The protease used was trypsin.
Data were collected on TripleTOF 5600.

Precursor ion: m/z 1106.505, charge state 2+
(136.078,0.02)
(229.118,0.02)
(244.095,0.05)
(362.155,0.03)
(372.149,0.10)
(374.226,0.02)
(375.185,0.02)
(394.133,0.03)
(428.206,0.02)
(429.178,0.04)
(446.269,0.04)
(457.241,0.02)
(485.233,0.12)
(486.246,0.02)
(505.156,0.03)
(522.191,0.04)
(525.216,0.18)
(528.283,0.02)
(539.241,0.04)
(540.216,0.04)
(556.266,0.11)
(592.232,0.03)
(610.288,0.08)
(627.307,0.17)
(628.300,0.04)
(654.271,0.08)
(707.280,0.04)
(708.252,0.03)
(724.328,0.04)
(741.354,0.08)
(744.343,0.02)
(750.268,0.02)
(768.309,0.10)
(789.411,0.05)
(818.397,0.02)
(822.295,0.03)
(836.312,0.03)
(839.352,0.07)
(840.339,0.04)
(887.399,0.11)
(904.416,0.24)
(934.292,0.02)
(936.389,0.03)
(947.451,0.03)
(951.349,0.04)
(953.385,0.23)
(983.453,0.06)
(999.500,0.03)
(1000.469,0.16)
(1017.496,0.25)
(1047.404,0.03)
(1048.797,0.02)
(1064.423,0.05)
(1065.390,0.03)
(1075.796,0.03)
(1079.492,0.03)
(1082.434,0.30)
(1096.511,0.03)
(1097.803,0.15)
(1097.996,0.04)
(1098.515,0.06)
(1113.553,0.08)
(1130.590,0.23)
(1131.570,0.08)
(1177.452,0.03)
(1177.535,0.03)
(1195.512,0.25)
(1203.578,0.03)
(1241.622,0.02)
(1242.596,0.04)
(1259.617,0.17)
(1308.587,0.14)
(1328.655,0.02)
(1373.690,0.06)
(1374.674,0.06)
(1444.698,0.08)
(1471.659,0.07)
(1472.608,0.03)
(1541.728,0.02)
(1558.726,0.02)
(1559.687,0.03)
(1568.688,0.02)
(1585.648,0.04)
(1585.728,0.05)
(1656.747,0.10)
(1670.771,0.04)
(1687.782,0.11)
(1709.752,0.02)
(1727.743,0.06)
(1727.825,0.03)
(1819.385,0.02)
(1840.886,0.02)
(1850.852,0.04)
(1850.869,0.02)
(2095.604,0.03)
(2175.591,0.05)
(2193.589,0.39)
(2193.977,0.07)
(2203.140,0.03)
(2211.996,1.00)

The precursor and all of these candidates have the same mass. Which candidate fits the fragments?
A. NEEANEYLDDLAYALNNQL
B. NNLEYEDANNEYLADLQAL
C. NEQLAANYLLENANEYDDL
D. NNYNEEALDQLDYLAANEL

Choose C, NEQLAANYLLENANEYDDL. Compare the matched b and y ions: 1 for A, 0 for B, 29 for C and 1 for D.

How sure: high, 99%
Ions assigned: 2211.996 -> precursor | 1082.434 -> y_9 | 1017.496 -> b_9 | 1195.512 -> y_10 | 904.416 -> b_8 | 1130.590 -> b_10 | 953.385 -> y_8 | 525.216 -> y_4 | 627.307 -> b_6 | 1259.617 -> b_11 | 1000.469 -> b_9-NH3 | 1308.587 -> y_11 | 485.233 -> b_4 | 556.266 -> b_5 | 887.399 -> b_8-NH3 | 1687.782 -> b_15 | 768.309 -> y_6 | 372.149 -> b_3 | 1656.747 -> y_14 | 1113.553 -> b_10-NH3 | 741.354 -> b_7 | 1444.698 -> b_13 | 654.271 -> y_5 | 610.288 -> b_6-NH3 | 839.352 -> y_7 | 1471.659 -> y_12 | 1373.690 -> b_12 | 1727.743 -> y_15 | 244.095 -> b_2 | 1585.728 -> y_13 | 1064.423 -> y_9-H2O | 724.328 -> b_7-NH3 | 1850.852 -> b_16 | 1242.596 -> b_11-NH3 | 1670.771 -> b_15-NH3 | 1097.996 -> precursor-NH3 2+ | 539.241 -> b_5-NH3 | 1065.390 -> y_9-NH3 | 999.500 -> b_9-H2O | 362.155 -> y_3 | 1558.726 -> b_14 | 136.078 -> imm(Y) | 457.241 -> a_4 | 1840.886 -> y_16 | 1709.752 -> y_15-H2O | 229.118 -> y_2-H2O | 1241.622 -> b_11-H2O | 1568.688 -> y_13-NH3 | 1541.728 -> b_14-NH3